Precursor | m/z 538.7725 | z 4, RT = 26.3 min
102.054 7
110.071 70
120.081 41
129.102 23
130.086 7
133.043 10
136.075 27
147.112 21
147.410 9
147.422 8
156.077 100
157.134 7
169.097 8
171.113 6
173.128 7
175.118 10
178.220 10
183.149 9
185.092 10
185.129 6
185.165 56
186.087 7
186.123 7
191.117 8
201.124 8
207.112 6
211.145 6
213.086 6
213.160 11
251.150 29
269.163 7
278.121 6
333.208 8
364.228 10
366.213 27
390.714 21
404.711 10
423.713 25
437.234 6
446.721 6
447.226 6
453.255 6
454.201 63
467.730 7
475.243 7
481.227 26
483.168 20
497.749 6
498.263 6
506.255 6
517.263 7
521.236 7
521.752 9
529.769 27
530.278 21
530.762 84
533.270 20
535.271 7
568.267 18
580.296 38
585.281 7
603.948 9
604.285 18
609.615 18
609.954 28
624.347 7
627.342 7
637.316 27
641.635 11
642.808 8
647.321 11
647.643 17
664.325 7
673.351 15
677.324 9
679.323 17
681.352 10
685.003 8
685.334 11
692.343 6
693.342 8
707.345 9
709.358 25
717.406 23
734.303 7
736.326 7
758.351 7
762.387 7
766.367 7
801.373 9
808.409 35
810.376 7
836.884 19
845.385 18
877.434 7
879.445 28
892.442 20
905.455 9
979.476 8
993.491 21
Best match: VLIHAGGC(cam)ANVVDHQGASPLH
Confidence: 0.99
PTMs: carbamidomethylation on C8 | Formula: C92H146N30O28S | Explained intensity: 51% | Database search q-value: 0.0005 | Observed mass: 2151.061 Da
Ions assigned:
* 110.071 = immonium H
* 133.043 = immonium C(cam)
* 156.077 = y1
* 183.149 = int. PL-CO
* 185.092 = int. SP
* 185.165 = a2
* 186.087 = int. AN
* 211.145 = int. PL
* 213.160 = b2
* 251.150 = y2-H2O
* 269.163 = y2
* 364.228 = int. LIH
* 366.213 = y3
* 404.711 = b8++
* 423.713 = y8++
* 481.227 = y9++
* 521.236 = y15+++
* 521.752 = y10-H2O++
* 530.762 = y10++
* 580.296 = y11++
* 609.615 = y18+++
* 609.954 = y18+++ 13C
* 637.316 = y12++
* 647.321 = y19+++
* 664.325 = y13-NH3++
* 685.003 = y20+++
* 685.334 = y20+++ 13C
* 692.343 = y7-NH3
* 709.358 = y7
* 808.409 = b8
* 836.884 = y17-NH3++
* 845.385 = y17++
* 879.445 = b9
* 993.491 = b10

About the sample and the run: Experimental condition: run type: standard; material: synthetic tryptic peptide pool. MS instrument: Orbitrap Fusion ETD | fragmentation: HCD. The sample consists of synthetic peptides.